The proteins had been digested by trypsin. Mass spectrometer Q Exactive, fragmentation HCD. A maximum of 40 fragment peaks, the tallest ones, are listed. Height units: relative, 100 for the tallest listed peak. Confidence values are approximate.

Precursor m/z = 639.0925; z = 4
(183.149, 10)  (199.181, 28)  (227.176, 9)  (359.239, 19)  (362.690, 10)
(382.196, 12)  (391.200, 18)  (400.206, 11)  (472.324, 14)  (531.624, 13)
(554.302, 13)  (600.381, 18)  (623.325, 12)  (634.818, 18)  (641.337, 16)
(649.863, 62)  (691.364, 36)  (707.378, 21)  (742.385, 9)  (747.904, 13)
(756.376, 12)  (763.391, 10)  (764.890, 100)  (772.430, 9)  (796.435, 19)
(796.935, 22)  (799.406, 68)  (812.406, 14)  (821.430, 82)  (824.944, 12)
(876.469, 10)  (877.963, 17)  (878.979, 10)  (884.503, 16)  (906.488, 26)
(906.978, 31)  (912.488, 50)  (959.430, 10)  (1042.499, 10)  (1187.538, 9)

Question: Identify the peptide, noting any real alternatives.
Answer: {"RPGSVGSTGLIDDLRQEGDQIIAR": 0.99}

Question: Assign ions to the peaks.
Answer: 199.181 = int(LI-CO); 227.176 = int(LI); 359.239 = y3; 362.690 = b8-H2O 2+; 391.200 = b9-H2O 2+; 400.206 = b9 2+; 472.324 = y4; 554.302 = b6; 600.381 = y5; 623.325 = b7-H2O; 641.337 = b7; 649.863 = y11 2+; 707.378 = y12 2+; 742.385 = b8; 756.376 = y13-NH3 2+; 764.890 = y13 2+; 772.430 = y7; 799.406 = b9; 821.430 = y14 2+; 906.488 = y16 2+; 912.488 = b10

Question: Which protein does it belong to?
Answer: Uncharacterized protein (CCNA_03773, A0A0H3CFW6), residues 241 to 264.

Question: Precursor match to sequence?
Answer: m/z calculated: 639.0899. Resulting error: +4.0 ppm.